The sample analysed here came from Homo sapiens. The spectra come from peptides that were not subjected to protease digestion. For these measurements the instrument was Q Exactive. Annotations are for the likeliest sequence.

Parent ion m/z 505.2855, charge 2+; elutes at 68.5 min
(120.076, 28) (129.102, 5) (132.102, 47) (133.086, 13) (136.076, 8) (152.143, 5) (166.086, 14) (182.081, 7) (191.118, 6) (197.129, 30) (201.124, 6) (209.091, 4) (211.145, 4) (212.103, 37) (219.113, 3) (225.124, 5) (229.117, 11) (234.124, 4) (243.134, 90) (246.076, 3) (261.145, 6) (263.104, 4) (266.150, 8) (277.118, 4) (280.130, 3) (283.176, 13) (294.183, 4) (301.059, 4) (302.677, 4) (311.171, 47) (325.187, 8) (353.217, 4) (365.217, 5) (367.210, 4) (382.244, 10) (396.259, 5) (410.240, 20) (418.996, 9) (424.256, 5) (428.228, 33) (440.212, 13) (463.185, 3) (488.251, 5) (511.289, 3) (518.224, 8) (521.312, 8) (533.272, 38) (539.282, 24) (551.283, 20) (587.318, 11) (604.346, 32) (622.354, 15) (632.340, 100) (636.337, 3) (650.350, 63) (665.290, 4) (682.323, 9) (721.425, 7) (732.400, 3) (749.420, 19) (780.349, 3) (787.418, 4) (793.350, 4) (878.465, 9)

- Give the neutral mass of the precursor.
  That works out to 1008.556 Da: (m/z − 1.00728) × 2.

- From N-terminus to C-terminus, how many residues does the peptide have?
  Its length is 9 residues.

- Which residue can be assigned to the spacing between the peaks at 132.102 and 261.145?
  The residue mass of glutamate (E) is 129.043, which matches the gap of 129.043.

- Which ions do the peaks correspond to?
  132.10 [y1], 261.15 [y2], 551.28 [b5], 650.35 [b6], 749.42 [b7], 878.47 [b8], 243.13 [y2-H2O], 209.09 [b2-H2O], 533.27 [b5-H2O], 632.34 [b6-H2O], 732.40 [b7-NH3], 622.35 [a6], 721.43 [a7], 201.12 [VE-CO internal], 211.15 [PL internal], 212.10 [PN internal], 229.12 [VE internal], 311.17 [PNV internal], 325.19 [LPN internal], 410.24 [PNVV internal], 424.26 [LPNV internal], 521.31 [PLPNV internal], 539.28 [PNVVE internal]

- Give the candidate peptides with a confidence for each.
  EPLPNVVEL
Conf.: secure